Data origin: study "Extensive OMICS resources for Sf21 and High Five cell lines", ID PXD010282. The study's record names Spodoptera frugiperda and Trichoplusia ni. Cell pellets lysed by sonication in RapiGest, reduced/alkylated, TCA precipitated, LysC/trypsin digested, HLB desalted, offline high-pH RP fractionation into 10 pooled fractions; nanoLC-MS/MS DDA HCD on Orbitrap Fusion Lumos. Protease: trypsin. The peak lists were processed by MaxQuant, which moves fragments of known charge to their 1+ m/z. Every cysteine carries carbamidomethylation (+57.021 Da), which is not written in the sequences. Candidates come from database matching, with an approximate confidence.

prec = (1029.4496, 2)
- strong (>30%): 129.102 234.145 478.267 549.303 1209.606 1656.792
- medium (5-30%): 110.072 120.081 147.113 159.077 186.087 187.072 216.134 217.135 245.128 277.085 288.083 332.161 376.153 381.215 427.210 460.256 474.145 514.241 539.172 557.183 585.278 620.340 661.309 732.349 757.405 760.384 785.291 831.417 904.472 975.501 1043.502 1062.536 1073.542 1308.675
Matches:
1. GEDGDM[Oxidation]EVFSAFHAAPFSK 0.99
Molecular formula: C91H128N22O31S; Theoretical neutral mass: 2056.8837 Da; Error: +0.5 ppm; Bonds covered: 14 of 18; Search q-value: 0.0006; Precursor neutral mass: 2056.885 Da
Fragment ions:
110.072,immonium H
120.081,immonium F
129.102,y1-H2O
147.113,y1
159.077,a2
187.072,b2
216.134,y2-H2O
217.135,internal PF-CO
234.145,y2
245.128,internal PF
277.085,internal M[Oxidation]E
288.083,internal DGD
332.161,internal PFS
376.153,internal M[Oxidation]EV
381.215,y3
427.210,internal AFHA
460.256,y4-H2O
474.145,b5
478.267,y4
549.303,y5
557.183,b6-CH4SO
620.340,y6
757.405,y7
785.291,b8-CH4SO
904.472,y8
975.501,y9
1062.536,y10
1209.606,y11
1308.675,y12